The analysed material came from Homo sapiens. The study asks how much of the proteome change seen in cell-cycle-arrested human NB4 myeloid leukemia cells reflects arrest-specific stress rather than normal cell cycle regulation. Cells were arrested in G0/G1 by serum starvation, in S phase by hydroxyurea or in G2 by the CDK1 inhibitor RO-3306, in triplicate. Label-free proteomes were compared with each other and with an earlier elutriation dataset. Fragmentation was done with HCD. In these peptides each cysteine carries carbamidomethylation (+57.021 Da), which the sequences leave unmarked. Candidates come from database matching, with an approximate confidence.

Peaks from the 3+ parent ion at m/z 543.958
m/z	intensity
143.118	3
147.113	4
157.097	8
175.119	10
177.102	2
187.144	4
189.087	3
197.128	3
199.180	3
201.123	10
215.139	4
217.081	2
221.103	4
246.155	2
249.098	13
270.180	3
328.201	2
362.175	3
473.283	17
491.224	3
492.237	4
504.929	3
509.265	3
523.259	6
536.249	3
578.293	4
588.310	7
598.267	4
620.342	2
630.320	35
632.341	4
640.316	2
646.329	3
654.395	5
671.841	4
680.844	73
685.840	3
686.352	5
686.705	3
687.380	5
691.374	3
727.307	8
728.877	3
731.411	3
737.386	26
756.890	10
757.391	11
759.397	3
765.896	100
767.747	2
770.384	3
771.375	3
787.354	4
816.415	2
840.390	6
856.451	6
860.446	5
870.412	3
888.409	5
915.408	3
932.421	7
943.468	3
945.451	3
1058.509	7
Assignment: VGLTGTREEVDQVAR (firm)
Monoisotopic mass: 1628.8482 Da | Explained intensity: 65% | Bonds covered: 10 of 14 | Source protein: Protein SCO1 homolog, mitochondrial (SCO1, O75880) | Taxon: Homo sapiens | Order taken from the database: G5-E8, Q12-V13
Peak assignments: 765.896 [y14++], 680.844 [y12++], 630.320 [y11++], 737.386 [y13++], 473.283 [y4+], 757.391 [y14-NH3++], 175.119 [y1+], 756.890 [y14-H2O++], 157.097 [b2+], 588.310 [y5+], 687.380 [y6+], 187.144 [int(LT-CO)], 671.841 [y12-H2O++], 215.139 [int(LT)], 728.877 [y13-NH3++], 197.128 [int(LT-H2O)], 270.180 [b3+], 246.155 [y2+], 328.201 [y3-NH3+], 816.415 [y7+]